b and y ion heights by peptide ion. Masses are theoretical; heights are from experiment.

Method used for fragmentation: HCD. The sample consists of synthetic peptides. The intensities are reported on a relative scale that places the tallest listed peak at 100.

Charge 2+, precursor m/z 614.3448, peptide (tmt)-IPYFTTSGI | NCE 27
  132.102 : 43% y1
  189.123 : 33% y2
  276.155 : 52% y3
  343.254 : 82% b1
  377.203 : 18% y4
  603.370 : 100% b3
  750.439 : 86% b4
  851.486 : 64% b5
  952.534 : 75% b6
  1039.566 : 23% b7
  1096.588 : 33% b8

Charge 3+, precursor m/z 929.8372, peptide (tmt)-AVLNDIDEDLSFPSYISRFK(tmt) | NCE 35
  301.207 : 52% b1
  376.276 : 64% y1
  400.276 : 52% b2
  513.360 : 31% b3
  523.344 : 13% y2
  613.858 : 49% y8^2+
  627.403 : 21% b4
  687.393 : 23% y9^2+
  742.430 : 100% b5
  766.477 : 10% y4
  787.451 : 56% y11^2+
  844.964 : 9% y12^2+
  855.514 : 31% b6
  909.485 : 34% y13^2+
  966.999 : 10% y14^2+
  970.541 : 49% b7
  1023.541 : 21% y15^2+
  1042.625 : 10% y6
  1099.583 : 9% b8
  1129.657 : 11% y7
  1138.076 : 9% y17^2+
  1194.618 : 18% y18^2+
  1214.610 : 66% b9
  1226.709 : 93% y8
  1327.694 : 11% b10
  1373.778 : 22% y9
  1414.726 : 15% b11
  1573.894 : 8% y11

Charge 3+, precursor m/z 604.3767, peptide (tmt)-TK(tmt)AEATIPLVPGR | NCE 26
  175.119 : 8% y1
  319.703 : 16% y6^2+
  329.193 : 10% y3
  344.742 : 3% b2^2+
  380.260 : 4% b3^2+
  428.262 : 3% y4
  444.781 : 19% b4^2+
  480.300 : 14% b5^2+
  530.824 : 37% b6^2+
  587.366 : 100% b7^2+
  635.892 : 6% b8^2+
  638.398 : 66% y6
  692.434 : 19% b9^2+
  740.956 : 4% y12^2+
  741.968 : 23% b10^2+
  852.530 : 5% y8
  923.567 : 9% y9
  1173.724 : 8% b7

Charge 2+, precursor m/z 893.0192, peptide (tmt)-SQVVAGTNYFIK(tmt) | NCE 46
  317.202 : 48% b1
  376.276 : 33% y1
  445.261 : 100% b2
  489.360 : 13% y2
  544.329 : 62% b3
  636.428 : 7% y3
  643.398 : 34% b4
  714.435 : 14% b5
  771.456 : 9% b6
  799.492 : 3% y4
  872.504 : 4% b7
  986.547 : 7% b8
  1149.610 : 1% b9

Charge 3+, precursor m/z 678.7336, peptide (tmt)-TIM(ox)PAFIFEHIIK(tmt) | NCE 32
  370.255 : 39% y4^2+
  376.276 : 50% y1
  434.776 : 6% y5^2+
  489.360 : 100% y2
  508.311 : 11% y6^2+
  564.853 : 6% y7^2+
  591.337 : 10% b3
  602.444 : 51% y3
  716.878 : 30% b10^2+
  739.503 : 28% y4
  773.420 : 17% b11^2+
  829.963 : 6% b12^2+
  868.545 : 10% y5
  906.496 : 21% b6
  1015.614 : 11% y6
  1019.580 : 10% b7
  1295.691 : 12% b9

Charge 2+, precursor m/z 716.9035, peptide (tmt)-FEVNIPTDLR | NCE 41
  175.119 : 24% y1
  288.203 : 100% y2
  377.239 : 11% b1
  403.230 : 2% y3
  506.281 : 36% b2
  601.330 : 10% y5
  605.350 : 21% b3
  714.414 : 3% y6
  719.393 : 68% b4
  828.457 : 4% y7
  832.477 : 14% b5
  927.526 : 6% y8
  1056.568 : 5% y9
  1145.604 : 4% b8